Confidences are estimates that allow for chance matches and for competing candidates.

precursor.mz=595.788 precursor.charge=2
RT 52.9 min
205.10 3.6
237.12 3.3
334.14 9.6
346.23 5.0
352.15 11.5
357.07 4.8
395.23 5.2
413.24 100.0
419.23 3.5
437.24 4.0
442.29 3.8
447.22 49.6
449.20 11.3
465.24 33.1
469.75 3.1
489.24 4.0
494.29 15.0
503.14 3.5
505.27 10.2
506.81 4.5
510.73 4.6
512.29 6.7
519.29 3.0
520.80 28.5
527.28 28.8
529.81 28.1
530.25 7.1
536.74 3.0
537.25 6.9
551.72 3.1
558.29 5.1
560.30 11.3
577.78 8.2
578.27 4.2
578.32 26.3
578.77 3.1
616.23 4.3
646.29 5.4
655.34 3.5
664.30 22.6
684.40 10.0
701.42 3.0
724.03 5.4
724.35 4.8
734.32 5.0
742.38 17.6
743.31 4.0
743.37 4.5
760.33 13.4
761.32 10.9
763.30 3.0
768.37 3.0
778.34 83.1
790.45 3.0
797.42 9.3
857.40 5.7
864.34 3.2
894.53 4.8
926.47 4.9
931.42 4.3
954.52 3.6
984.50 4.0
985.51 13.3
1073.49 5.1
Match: GLYDSQNPPTV
How sure: 0.99
Elemental formula: C52H79N13O19
Calculated mass: 1189.5615 Da
Bond coverage: 6 of 10
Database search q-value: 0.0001
Species: Homo sapiens
Precursor neutral mass: 1189.561 Da
Stretches of unproven order: G1-Y3, P8-T10
Assignments: 413.24 = y(4); 527.28 = y(5); 655.34 = y(6); 742.38 = y(7); 857.40 = y(8); 449.20 = b(4); 664.30 = b(6); 778.34 = b(7); 1073.49 = b(10); 395.23 = y(4)-H2O; 646.29 = b(6)-H2O; 760.33 = b(7)-H2O; 761.32 = b(7)-NH3

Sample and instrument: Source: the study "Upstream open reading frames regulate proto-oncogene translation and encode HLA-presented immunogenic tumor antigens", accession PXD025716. Source organism: Homo sapiens. Experimental condition: material: CD34-enriched hematopoietic progenitor cells from mobilized blood; clinical group: benign (no hematological malignancy); extract: HLA class I peptides (W6/32 immunoaffinity); method: nano-LC-MS/MS, Orbitrap Fusion Lumos, CID, positive. No digest: the peptides were measured without adding a protease. Dissociation method: CID.